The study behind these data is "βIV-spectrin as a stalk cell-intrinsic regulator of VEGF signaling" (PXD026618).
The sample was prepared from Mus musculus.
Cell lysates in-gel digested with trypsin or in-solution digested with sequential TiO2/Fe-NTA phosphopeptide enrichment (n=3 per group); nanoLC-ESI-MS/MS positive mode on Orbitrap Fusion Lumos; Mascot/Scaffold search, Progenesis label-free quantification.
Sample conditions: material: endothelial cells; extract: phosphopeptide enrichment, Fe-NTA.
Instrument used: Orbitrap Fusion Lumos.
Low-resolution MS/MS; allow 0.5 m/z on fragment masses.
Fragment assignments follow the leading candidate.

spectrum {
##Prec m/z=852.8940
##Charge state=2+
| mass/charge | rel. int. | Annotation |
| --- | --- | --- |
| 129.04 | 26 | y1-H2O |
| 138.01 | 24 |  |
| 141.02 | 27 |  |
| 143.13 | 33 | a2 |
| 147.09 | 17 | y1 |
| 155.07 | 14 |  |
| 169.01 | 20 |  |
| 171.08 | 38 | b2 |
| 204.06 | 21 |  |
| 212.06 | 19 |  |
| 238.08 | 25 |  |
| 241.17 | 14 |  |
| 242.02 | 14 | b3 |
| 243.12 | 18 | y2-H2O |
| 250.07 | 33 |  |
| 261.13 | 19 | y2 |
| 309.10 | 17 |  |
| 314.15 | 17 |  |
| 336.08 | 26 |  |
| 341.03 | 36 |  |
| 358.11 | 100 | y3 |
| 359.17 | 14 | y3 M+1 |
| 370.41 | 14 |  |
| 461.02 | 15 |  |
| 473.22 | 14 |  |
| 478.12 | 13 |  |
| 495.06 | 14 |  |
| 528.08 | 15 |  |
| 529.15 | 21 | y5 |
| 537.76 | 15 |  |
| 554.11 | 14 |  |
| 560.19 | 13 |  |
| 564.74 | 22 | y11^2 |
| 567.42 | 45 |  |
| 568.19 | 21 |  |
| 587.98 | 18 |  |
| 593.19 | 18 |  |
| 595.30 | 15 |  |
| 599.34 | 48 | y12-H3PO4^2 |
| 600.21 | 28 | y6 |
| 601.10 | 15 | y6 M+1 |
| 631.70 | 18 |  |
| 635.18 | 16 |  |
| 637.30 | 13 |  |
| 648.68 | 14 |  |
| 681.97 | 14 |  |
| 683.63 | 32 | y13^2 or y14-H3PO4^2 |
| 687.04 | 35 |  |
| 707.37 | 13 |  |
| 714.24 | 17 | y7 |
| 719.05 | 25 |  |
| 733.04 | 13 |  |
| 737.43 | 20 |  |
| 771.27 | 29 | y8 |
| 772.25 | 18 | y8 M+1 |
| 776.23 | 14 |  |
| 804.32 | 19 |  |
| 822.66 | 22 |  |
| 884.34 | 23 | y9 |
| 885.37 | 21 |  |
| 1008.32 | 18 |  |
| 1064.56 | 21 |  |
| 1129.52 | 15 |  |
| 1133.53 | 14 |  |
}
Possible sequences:
* GIAPAS(ph)PM(ox)LGNAGNPNK | 0.99
Modified residues: phosphorylation on S6 and oxidation on M8; Monoisotopic mass: 1703.7702 Da; Matched intensity: 38%; Protein match: MAP/microtubule affinity-regulating kinase 3 (Mark3, Q03141); Residues: 464-480; Observed mass: 1703.773 Da; Order not shown by the fragments: G1-I2, P4-S6, P7-M8, G13-N14